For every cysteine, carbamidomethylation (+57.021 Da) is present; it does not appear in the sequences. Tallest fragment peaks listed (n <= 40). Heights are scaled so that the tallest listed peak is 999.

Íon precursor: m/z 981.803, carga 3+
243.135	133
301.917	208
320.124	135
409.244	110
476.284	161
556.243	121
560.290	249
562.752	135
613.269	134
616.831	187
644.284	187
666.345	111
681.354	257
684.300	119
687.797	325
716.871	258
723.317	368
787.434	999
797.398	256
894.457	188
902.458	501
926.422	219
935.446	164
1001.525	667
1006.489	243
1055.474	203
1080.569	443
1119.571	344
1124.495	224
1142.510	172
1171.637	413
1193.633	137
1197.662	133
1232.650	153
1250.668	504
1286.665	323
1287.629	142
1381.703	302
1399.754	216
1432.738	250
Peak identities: 409.244 y3, 613.269 b6, 616.831 y11-H2O²⁺, 666.345 y5, 684.300 b7, 797.398 b8, 894.457 y7, 926.422 b9, 1055.474 b10, 1080.569 y9, 1124.495 b11-H2O, 1142.510 b11, 1193.633 y10, 1232.650 y11-H2O, 1250.668 y11, 1381.703 y12
Suggested sequence: M[Oxidation]PDGPVALEESYSAVMGIVSEVEQYVK
Probability correct: 99%
Not ruled out: none close
PTMs: oxidation on M1
Elemental formula: C129H203N29O45S2
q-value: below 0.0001
Protein match: Cytoplasmic dynein 1 heavy chain 1 (DYNC1H1, Q14204)
Taxon: Homo sapiens
Neutral mass: 2942.387 Da
Further peaks fit a co-eluting peptide: KFESQDTVALLEAILDGIVDPVDSTLR (3+, m/z 982.19): 476.284 y4, 787.434 y7, 902.458 y8, 935.446 b8, 1001.525 y9, 1006.489 b9, 1119.571 b10, 1171.637 y11, 1286.665 y12, 1432.738 b13

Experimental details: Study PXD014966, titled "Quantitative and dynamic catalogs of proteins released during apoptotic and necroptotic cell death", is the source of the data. Taxonomy: Homo sapiens. Cleaved with trypsin. Fragmentation method: HCD.